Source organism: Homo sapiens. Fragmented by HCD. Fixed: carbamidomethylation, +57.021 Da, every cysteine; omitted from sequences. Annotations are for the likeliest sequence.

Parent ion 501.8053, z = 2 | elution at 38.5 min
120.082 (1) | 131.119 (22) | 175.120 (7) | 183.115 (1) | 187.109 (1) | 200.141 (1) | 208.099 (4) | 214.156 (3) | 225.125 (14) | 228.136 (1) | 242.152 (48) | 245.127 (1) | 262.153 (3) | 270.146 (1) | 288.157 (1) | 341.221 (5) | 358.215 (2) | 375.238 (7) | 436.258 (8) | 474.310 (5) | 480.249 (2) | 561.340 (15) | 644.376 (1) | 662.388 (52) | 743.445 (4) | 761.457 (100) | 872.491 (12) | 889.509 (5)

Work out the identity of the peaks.
175.120 is y1 | 262.153 is y2 | 375.238 is y3 | 474.310 is y4 | 561.340 is y5 | 662.388 is y6 | 761.457 is y7 | 889.509 is y8 | 242.152 is b2 | 341.221 is b3 | 245.127 is y2-NH3 | 358.215 is y3-NH3 | 644.376 is y6-H2O | 743.445 is y7-H2O | 872.491 is y8-NH3 | 436.258 is y8-H2O++ | 225.125 is b2-NH3 | 214.156 is a2 | 187.109 is int SV | 200.141 is int QV-CO | 228.136 is int QV | 270.146 is int VTS-H2O | 288.157 is int VTS

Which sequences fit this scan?
LQVTSVLSR
Assignment confidence: high, 99%

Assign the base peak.
m/z 761.457 represents y7, namely the last 7 residues (VTSVLSR), charge 1+.

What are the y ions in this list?
y1, y2, y3, y4, y5, y6, y7 and y8.

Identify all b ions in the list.
b2 and b3.

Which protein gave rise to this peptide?
FHF complex subunit HOOK interacting protein 2A (FHIP2A, Q5W0V3), residues 655 to 663; number of other genes with the same peptide: 1.